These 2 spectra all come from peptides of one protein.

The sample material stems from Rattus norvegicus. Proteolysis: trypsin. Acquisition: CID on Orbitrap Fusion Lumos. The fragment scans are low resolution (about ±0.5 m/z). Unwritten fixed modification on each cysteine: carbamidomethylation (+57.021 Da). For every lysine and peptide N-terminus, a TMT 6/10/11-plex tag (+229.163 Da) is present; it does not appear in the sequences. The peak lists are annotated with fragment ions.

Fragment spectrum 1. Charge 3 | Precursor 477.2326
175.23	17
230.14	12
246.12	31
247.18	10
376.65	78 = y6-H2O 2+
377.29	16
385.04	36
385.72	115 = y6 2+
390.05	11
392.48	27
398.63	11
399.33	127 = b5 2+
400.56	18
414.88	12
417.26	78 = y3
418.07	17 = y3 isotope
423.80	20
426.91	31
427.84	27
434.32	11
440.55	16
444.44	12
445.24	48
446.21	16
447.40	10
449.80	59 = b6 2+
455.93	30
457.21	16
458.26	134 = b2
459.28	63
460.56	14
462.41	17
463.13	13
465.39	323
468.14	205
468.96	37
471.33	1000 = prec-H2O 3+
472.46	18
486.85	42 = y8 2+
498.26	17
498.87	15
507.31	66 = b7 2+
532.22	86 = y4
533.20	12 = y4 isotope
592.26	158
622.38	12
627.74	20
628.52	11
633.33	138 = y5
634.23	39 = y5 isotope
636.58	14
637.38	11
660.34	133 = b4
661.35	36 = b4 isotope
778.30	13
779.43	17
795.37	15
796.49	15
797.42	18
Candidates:
#1 IDSDHTDNQR | high, 99%

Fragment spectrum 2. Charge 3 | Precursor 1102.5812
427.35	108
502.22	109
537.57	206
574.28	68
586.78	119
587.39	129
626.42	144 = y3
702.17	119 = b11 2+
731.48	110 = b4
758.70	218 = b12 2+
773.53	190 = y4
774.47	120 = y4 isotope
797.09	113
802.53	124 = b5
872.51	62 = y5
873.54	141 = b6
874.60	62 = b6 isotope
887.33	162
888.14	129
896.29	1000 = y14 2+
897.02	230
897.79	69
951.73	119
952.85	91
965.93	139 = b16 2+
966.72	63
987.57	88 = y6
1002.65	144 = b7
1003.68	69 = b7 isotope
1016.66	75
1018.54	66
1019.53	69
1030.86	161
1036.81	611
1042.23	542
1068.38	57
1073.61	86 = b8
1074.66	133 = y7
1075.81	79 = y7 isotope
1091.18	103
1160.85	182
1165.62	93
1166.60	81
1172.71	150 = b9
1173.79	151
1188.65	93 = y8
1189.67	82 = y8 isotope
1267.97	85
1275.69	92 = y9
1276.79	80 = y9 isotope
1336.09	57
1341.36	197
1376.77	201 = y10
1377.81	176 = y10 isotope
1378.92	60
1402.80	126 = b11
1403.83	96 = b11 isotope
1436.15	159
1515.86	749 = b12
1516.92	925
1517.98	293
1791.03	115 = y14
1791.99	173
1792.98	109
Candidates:
#1 QFLLAAEAVDDIPFGITSNSDVFSKY | high, 99%

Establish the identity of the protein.
Protein disulfide-isomerase (P4hb, P04785).

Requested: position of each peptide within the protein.
QFLLAAEAVDDIPFGITSNSDVFSKY (173-198), IDSDHTDNQR (293-302).

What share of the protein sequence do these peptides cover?
Of 509 residues, they cover 36 (7%).